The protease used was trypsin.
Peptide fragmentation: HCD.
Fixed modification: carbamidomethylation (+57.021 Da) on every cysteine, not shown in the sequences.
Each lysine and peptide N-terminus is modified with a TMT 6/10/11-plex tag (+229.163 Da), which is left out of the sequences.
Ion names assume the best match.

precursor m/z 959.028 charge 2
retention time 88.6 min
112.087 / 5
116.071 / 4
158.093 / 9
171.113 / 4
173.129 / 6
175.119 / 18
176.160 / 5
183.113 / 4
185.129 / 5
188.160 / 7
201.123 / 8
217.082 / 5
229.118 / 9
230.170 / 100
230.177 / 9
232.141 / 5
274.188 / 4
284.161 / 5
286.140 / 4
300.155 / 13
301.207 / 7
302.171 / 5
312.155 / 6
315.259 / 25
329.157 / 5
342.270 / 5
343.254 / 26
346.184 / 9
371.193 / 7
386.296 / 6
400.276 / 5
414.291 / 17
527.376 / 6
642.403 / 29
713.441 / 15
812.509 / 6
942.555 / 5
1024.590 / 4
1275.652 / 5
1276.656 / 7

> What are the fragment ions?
{"112.087": "imm(R-NH3)", "158.093": "y1-NH3", "171.113": "AV internal", "173.129": "TV-CO internal", "175.119": "y1", "183.113": "TV-H2O internal", "185.129": "AL internal", "201.123": "TV internal", "217.082": "SE internal", "229.118": "LD internal", "230.170": "intact tag", "232.141": "y2", "284.161": "TVT-H2O internal", "286.140": "DAV internal", "300.155": "ALD internal", "302.171": "TVT internal", "315.259": "a1", "329.157": "y3-NH3", "343.254": "b1", "346.184": "y3", "371.193": "ALDA internal", "386.296": "a2", "414.291": "b2", "527.376": "b3", "642.403": "b4", "713.441": "b5", "812.509": "b6", "1024.590": "b8-H2O", "1275.652": "y12"}

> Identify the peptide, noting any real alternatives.
IALDAVETVTLSENGR 99%